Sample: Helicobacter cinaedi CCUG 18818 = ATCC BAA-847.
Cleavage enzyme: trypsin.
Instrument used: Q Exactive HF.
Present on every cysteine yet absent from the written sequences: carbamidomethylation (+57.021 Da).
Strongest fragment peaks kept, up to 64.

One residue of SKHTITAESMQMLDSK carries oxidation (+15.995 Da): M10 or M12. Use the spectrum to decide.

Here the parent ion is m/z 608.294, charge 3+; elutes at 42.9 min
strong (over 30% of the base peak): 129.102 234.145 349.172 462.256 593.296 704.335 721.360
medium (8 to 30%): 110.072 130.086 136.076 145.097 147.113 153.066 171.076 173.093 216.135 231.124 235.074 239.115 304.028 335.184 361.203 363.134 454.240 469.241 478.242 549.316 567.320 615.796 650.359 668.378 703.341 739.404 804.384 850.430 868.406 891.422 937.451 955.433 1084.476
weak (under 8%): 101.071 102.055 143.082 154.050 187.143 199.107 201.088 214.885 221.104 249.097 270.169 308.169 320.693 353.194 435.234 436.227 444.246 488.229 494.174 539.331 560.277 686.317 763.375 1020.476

Localized to M10: SKHTITAESM(ox)QMLDSK. The ion evidence from y5 at 593.296, b11++ at 615.796 and y6 at 721.360 matches a modified M10 and not a modification on M12.

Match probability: 0.99
Fragment ions: 101.071 (Imm-Q); 102.055 (Imm-E); 110.072 (Imm-H); 129.102 (y1-H2O); 130.086 (y1-NH3); 145.097 (internal TA-CO); 147.113 (y1); 173.093 (internal TA); 199.107 (b2-NH3); 201.088 (internal AE); 216.135 (b2); 221.104 (internal HT-H2O); 234.145 (y2); 235.074 (internal SM(ox)); 239.115 (internal HT); 335.184 (b3-H2O); 349.172 (y3); 353.194 (b3); 361.203 (b7-H2O++); 363.134 (internal SM(ox)Q); 436.227 (b4-H2O); 444.246 (y4-H2O); 454.240 (b4); 462.256 (y4); 469.241 (b9-H2O++); 478.242 (b9++); 494.174 (internal SM(ox)QM); 539.331 (a5); 549.316 (b5-H2O); 567.320 (b5); 593.296 (y5); 615.796 (b11++); 650.359 (b6-H2O); 668.378 (b6); 703.341 (y6-H2O); 704.335 (y6-NH3); 721.360 (y6); 739.404 (b7); 804.384 (y14++); 850.430 (b8-H2O); 868.406 (y7); 891.422 (y8-CH4SO); 955.433 (y8); 1084.476 (y9)